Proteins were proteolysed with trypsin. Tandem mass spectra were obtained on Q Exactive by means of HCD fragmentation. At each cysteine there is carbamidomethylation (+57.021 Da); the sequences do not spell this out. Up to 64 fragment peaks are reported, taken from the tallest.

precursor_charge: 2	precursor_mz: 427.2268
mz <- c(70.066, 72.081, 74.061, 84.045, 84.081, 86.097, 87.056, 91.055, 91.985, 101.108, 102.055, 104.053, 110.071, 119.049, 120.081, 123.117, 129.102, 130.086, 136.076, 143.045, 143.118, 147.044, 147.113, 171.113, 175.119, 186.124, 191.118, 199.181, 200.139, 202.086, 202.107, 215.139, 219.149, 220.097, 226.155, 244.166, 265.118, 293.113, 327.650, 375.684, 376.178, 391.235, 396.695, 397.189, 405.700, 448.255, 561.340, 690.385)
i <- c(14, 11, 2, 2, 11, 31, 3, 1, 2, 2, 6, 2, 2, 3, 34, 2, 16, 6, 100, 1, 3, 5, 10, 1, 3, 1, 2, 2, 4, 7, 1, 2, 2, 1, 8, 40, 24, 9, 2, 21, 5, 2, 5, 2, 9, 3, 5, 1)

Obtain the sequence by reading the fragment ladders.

The neutral mass of the precursor (m/z 427.2268, 2+) is 852.439 Da.

y ladder, read from the C-terminal end, beginning with water plus a proton (19.018):
y1 147.113: +128.095 = K
y2 244.166: +97.053 = P
y3 391.235: +147.069 = F
y4 448.255: +57.020 = G
y5 561.340: +113.085 = L/I
y6 690.385: +129.045 = E
Last y ion to whole peptide (MH+): 163.06 = Y

This spectrum was matched to YELGFPK, which has a computed mass of 852.438 Da. These steps cannot tell L from I.

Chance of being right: 0.99
Marked peaks: 70.07 imm(P); 84.05 imm(E-H2O); 84.08 imm(K-NH3); 86.10 imm(L/I); 101.11 imm(K); 102.06 imm(E); 120.08 imm(F); 129.10 y1-H2O; 130.09 y1-NH3; 136.08 imm(Y); 143.12 int(LG-CO); 147.11 y1; 171.11 int(LG); 226.16 y2-H2O; 244.17 y2; 265.12 a2; 293.11 b2; 391.24 y3; 448.26 y4; 561.34 y5; 690.39 y6